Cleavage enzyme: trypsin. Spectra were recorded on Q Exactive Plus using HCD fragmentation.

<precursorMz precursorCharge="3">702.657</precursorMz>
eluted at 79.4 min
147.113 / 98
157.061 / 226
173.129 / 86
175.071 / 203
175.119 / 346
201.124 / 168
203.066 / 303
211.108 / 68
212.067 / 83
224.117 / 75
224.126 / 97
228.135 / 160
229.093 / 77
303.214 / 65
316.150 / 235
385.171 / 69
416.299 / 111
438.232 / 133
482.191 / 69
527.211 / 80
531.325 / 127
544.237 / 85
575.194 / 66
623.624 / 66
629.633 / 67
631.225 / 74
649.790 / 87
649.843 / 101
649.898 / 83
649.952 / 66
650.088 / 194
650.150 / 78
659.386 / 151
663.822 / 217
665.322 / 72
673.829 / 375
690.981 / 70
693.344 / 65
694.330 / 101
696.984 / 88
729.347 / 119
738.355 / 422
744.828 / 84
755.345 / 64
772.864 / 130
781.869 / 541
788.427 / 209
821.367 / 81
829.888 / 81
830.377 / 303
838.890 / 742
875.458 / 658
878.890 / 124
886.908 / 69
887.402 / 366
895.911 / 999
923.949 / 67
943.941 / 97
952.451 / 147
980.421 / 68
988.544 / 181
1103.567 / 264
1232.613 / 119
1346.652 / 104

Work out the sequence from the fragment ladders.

Precursor m/z 702.657, charge 3+, neutral mass 2104.949 Da.

y ladder (C-terminus first), start = water + proton (19.018):
y1 175.119: +156.101 = R
y2 303.214: +128.095 = K
y3 416.299: +113.085 = L/I
y4 531.325: +115.026 = D
y5 659.386: +128.061 = Q
y6 788.427: +129.041 = E
y7 875.458: +87.031 = S
y8 988.544: +113.086 = L/I
y9 1103.567: +115.023 = D
y10 1232.613: +129.046 = E
y11 1346.652: +114.039 = N
From the last y ion to the whole peptide (MH+): 759.30 = an unread stretch

b ions in order from the N-terminus, measured from a proton (1.007):
b2 203.066: +202.059 = possibly A + M, or D + S (order not shown)
b3 316.150: +113.084 = L/I
b5 544.237: +228.087 = possibly M + P, or N + N (order not shown)

Given the precursor mass, the b ion at 544.237 and the y ion at 1346.652 break bonds that are 216.07 apart: possibly D + T, or E + S (order not shown)

So far the sequence reads [202.059 Da]L[228.087 Da][216.07 Da]NEDLSEQDLKR, with masses in place of the unread parts. I and L are not distinguished.

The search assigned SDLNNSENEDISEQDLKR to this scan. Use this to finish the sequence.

Gap 202.059 -> SD (202.059)
Gap 228.087 -> NN (228.086)
Gap 216.07 -> SE (216.075)
The whole peptide comes to 2104.951 Da, against 2104.949 measured.

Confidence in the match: 99%
Assignments:
y1	175.119
y2	303.214
y3	416.299
y4	531.325
y5	659.386
y6	788.427
y7	875.458
y7^2	438.232
y8	988.544
y9	1103.567
y10	1232.613
y11	1346.652
y11^2	673.829
y12^2	738.355
y13^2	781.869
y14^2	838.890
y15^2	895.911
y16^2	952.451
b2	203.066
b3	316.150
b5	544.237
y11-NH3^2	665.322
y12-H2O^2	729.347
y13-H2O^2	772.864
y14-H2O^2	829.888
y14-NH3^2	830.377
y15-H2O^2	886.908
y15-NH3^2	887.402
y16-NH3^2	943.941
b5-NH3	527.211
a2	175.071
prec-NH3^3	696.984
internal IS-CO	173.129
internal IS	201.124
internal LN	228.135
internal NN	229.093